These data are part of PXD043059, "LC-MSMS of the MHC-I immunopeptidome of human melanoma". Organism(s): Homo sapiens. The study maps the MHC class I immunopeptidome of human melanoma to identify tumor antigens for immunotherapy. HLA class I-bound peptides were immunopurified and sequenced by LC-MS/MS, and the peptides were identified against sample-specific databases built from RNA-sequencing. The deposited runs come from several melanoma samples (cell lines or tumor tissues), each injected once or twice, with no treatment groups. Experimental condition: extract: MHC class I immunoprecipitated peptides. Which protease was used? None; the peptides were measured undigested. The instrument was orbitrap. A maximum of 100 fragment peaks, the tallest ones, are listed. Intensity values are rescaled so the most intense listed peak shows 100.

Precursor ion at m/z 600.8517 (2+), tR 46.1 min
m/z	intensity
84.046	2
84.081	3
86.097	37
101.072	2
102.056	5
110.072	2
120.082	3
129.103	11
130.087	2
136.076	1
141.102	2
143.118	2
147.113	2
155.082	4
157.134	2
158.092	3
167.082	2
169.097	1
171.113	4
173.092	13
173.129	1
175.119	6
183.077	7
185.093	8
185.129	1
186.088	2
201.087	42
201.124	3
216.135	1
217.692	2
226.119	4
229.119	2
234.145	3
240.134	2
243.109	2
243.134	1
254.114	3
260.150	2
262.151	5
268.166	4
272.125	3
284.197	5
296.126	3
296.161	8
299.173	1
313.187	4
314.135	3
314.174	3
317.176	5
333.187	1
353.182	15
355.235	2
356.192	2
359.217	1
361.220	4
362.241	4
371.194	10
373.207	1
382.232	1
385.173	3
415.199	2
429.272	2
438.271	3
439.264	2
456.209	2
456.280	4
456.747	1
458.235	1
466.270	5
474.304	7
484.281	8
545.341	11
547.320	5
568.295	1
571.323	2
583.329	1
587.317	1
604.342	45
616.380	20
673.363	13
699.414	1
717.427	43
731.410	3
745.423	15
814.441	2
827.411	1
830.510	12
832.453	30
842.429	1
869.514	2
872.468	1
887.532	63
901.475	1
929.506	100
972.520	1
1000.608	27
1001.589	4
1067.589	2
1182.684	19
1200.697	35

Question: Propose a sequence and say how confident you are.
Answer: EAIGLLGGQKSK
Probability correct: 99%

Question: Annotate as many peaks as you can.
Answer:
ion	m/z
y(1)	147.113
y(2)	234.145
y(3)	362.241
y(5)	547.320
y(6)	604.342
y(7)	717.427
y(7)²⁺	359.217
y(8)	830.510
y(9)	887.532
y(10)	1000.608
b(2)	201.087
b(3)	314.174
b(4)	371.194
b(5)	484.281
y(1)-H2O	129.103
y(1)-NH3	130.087
y(2)-H2O	216.135
y(6)-NH3	587.317
y(7)-H2O	699.414
y(9)-H2O	869.514
b(2)-H2O	183.077
b(3)-H2O	296.161
b(4)-H2O	353.182
b(5)-H2O	466.270
a(1)	102.056
a(2)	173.092
a(5)	456.280
p	1200.697
int IG-CO	143.118
int AI-CO	157.134
int GQ-CO	158.092
int IG	171.113
int AI	185.129
int GQ	186.088
int GGQ	243.109
int IGL	284.197
int AIGL	355.235
int LGGQ	356.192
E-H2O immonium	84.046
K-NH3 immonium	84.081
L/I immonium	86.097
Q immonium	101.072
Probable second peptide in the scan: EAAPSEAALVSR/2 at m/z 600.82, with y(1) 175.119, y(2) 262.151, b(3) 272.125, y(3) 361.220, b(5) 456.209, y(4) 474.304, y(5) 545.341, y(6) 616.380, y(7) 745.423, y(8) 832.453, y(9) 929.506